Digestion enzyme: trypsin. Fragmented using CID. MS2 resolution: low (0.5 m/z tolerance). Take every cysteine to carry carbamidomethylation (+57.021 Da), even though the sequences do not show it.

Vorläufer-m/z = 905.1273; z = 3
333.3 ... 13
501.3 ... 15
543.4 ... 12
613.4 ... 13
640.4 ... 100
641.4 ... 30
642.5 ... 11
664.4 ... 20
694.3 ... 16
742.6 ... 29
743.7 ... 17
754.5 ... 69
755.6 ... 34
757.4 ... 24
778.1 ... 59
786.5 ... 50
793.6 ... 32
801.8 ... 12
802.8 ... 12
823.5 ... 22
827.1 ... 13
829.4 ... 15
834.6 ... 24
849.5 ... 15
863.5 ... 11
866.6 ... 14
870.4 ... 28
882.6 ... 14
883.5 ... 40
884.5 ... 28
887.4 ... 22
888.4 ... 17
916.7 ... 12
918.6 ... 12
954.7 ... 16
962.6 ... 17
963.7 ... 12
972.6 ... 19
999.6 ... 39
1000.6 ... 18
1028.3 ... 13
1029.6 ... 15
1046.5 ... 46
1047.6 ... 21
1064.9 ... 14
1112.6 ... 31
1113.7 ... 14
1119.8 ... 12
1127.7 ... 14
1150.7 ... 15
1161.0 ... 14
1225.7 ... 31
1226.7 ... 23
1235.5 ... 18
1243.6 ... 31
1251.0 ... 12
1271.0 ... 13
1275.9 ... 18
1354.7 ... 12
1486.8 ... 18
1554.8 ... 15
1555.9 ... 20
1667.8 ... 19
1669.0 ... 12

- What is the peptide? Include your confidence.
  IDPCGDVLELLEEALYENPPLSVK (very high, 99%)

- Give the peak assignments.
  [(333.3, "y3"), (543.4, "y5"), (640.4, "y6"), (641.4, "y6+i"), (742.6, "b13^2"), (754.5, "y7"), (755.6, "y7+i"), (757.4, "b7"), (778.1, "b14^2"), (801.8, "y14^2"), (834.6, "b15^2"), (870.4, "b8"), (883.5, "y8"), (884.5, "y8+i"), (999.6, "b9"), (1000.6, "b9+i"), (1029.6, "y9-17"), (1046.5, "y9"), (1047.6, "y9+i"), (1112.6, "b10"), (1113.7, "b10+i"), (1225.7, "b11"), (1226.7, "b11+i"), (1354.7, "b12"), (1554.8, "b14"), (1667.8, "b15"), (1669.0, "b15+i")]

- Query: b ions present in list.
  b7, b8, b9, b10, b11, b12, b13, b14 and b15.

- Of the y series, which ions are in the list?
  y3, y5, y6, y7, y8, y9 and y14.

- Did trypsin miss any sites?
  There are none.

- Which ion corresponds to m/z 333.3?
  It is y3 at m/z 333.3: the last 3 residues (SVK), charge 1+.